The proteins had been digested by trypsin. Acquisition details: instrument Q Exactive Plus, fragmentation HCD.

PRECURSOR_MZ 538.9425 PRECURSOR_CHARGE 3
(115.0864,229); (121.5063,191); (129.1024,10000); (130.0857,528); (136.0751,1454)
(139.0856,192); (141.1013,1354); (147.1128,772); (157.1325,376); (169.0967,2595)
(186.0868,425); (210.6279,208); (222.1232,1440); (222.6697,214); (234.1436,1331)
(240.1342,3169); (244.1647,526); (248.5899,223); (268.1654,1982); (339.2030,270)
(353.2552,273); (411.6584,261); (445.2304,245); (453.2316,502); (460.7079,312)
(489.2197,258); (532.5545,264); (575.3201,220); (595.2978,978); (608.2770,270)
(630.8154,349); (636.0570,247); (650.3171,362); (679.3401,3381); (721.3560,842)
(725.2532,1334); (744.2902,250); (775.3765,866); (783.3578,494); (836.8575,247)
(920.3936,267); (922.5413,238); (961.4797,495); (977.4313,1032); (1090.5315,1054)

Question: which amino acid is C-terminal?
Residue: lysine (K).

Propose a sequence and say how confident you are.
  EKPAVLGHDEAAYSK [almost certain, 99%]

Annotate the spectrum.
m/z 147.1128: y(1)
m/z 234.1436: y(2)
m/z 783.3578: y(7)
m/z 460.7079: y(8)^2
m/z 977.4313: y(9)
m/z 489.2197: y(9)^2
m/z 1090.5315: y(10)
m/z 595.2978: y(11)^2
m/z 630.8154: y(12)^2
m/z 679.3401: y(13)^2
m/z 453.2316: y(13)^3
m/z 129.1024: y(1)-18
m/z 130.0857: y(1)-17
m/z 650.3171: y(6)-18
m/z 240.1342: b(2)-18
m/z 169.0967: b(3)-18^2
m/z 339.2030: b(7)-18^2
m/z 268.1654: internal-PAV
m/z 136.0751: imm. Y